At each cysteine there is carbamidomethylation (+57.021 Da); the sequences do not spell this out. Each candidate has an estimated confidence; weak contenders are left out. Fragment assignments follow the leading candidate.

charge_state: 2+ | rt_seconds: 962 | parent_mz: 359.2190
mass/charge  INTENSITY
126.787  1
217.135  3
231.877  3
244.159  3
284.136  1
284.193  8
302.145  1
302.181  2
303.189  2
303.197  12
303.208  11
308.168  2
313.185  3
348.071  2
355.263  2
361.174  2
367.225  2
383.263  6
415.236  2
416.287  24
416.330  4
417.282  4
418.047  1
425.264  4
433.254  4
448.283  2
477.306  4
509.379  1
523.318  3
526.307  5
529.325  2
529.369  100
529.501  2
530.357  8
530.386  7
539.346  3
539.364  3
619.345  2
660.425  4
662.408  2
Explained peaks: 529.369 = y5; 416.287 = y4; 303.208 = y3; 383.263 = internal LIGV; 415.236 = b4
Possible peptides:
* GMLIGVK	fairly high
Modifications: none
Formula: C32H60N8O8S
Calculated mass: 716.4255 Da
Share of listed intensity explained: 56%
Bonds covered: 3 of 6
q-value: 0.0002
Species: Caulobacter vibrioides
Neutral mass: 716.423 Da
Residues the ladder does not order: G1-M2, G5-K7

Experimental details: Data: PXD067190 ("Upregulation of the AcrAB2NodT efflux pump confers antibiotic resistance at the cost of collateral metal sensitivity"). organism=Caulobacter vibrioides. Recorded for this sample: material: whole cells (total protein fraction). The digestion used trypsin. Recorded on timsTOF Pro.